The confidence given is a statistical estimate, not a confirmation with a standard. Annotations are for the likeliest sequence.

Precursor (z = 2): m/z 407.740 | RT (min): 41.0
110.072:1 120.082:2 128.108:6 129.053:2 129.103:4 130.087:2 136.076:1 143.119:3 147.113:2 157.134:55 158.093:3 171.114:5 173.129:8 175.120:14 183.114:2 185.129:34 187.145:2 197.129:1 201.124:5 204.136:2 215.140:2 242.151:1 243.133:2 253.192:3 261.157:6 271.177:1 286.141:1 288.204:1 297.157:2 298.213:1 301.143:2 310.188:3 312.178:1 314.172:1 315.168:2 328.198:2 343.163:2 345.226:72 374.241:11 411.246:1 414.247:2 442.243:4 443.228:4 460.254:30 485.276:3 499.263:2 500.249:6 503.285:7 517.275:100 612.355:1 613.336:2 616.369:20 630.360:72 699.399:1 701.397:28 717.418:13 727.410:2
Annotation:
- 175.120: y1
- 288.204: y2
- 345.226: y3
- 460.254: y4
- 517.275: y5
- 630.360: y6
- 701.397: y7
- 185.129: b2
- 298.213: b3
- 158.093: y1-NH3
- 271.177: y2-NH3
- 328.198: y3-NH3
- 442.243: y4-H2O
- 443.228: y4-NH3
- 500.249: y5-NH3
- 613.336: y6-NH3
- 157.134: a2
- 143.119: int. IG-CO
- 171.114: int. IG
- 242.151: int. AIG
- 286.141: int. IGN[Deamidated]
- 343.163: int. IGN[Deamidated]G
Ranked matches:
1) LAIGN[Deamidated]GIR (favoured, 65%)
2) LALGN[Deamidated]GLR (outside chance, 25%)
I/L variants: identical fragment masses.

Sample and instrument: Derived from Homo sapiens. enzyme=trypsin. Method used for fragmentation: HCD.